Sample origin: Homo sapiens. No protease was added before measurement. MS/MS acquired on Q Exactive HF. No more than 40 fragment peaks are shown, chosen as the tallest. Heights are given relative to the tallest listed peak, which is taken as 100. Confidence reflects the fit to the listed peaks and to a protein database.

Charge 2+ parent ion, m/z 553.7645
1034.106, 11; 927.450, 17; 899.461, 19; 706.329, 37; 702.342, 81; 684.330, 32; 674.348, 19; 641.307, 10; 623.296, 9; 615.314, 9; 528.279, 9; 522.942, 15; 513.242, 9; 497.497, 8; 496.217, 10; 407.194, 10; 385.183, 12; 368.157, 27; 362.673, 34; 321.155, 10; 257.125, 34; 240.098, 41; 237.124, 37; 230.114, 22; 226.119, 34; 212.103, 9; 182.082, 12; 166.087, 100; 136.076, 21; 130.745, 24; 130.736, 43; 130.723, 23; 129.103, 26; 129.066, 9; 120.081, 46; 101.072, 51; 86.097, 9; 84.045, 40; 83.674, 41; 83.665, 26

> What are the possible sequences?
QQQQQTQAF
ID confidence: confident
Close rivals: none

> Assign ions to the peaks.
ion	m/z
Q-NH3 immonium	84.05
a1	101.07
F immonium	120.08
y1	166.09
y2	237.12
b2-NH3	240.10
b2	257.13
b3-NH3	368.16
b3	385.18
b4-NH3	496.22
b4	513.24
b5-H2O	623.30
b5	641.31

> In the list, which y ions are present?
y1 and y2.

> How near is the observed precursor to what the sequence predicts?
Theoretical m/z 553.7649; mass error -0.7 ppm.